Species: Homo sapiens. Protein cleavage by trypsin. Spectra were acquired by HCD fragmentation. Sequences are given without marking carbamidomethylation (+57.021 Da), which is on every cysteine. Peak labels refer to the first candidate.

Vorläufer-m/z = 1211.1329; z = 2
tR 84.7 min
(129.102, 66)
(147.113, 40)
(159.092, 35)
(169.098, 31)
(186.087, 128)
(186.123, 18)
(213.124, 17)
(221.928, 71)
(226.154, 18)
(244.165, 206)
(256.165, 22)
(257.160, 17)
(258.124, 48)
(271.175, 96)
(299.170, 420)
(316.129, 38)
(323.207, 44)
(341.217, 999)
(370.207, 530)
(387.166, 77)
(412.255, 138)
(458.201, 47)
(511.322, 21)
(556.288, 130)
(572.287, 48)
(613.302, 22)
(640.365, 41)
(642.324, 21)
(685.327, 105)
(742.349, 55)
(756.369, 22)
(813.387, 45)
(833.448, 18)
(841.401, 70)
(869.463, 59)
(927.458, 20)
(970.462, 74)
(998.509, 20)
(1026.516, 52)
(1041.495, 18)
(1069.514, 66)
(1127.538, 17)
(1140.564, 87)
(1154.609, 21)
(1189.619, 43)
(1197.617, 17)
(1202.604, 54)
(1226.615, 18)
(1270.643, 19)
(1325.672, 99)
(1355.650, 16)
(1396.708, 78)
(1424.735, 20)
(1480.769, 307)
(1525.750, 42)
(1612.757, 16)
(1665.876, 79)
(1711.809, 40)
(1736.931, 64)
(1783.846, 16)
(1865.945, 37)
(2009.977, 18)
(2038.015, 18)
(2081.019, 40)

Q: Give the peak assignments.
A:
* 147.11 = y1
* 244.17 = y2
* 341.22 = y3
* 412.26 = y4
* 511.32 = y5
* 640.37 = y6
* 1270.64 = y11
* 1480.77 = y13
* 1665.88 = y15
* 833.45 = y15 2+
* 1736.93 = y16
* 1865.95 = y17
* 1026.52 = y18 2+
* 186.09 = b2
* 299.17 = b3
* 370.21 = b4
* 556.29 = b5
* 685.33 = b6
* 756.37 = b7
* 813.39 = b8
* 1424.74 = b13
* 2009.98 = b18
* 2081.02 = b19
* 129.10 = y1-H2O
* 226.15 = y2-H2O
* 323.21 = y3-H2O
* 271.18 = a3
* 1202.60 = precursor-NH3 2+
* 169.10 = int. AP
* 186.12 = int. GK
* 256.17 = int. AIA
* 257.16 = int. AGK
* 258.12 = int. AW
* 316.13 = int. WE
* 387.17 = int. AWE
* 458.20 = int. AWEA
* 613.30 = int. PLCIE
* 159.09 = imm. W

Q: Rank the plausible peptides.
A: [Carbamyl]-AAIAWEAGKPLCIEEVEVAPPK
P(correct): 0.99

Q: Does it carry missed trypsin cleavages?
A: Missed sites: 0.

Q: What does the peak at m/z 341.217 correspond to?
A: Peak m/z 341.217 -> y3: the last 3 residues (PPK), charge 1+.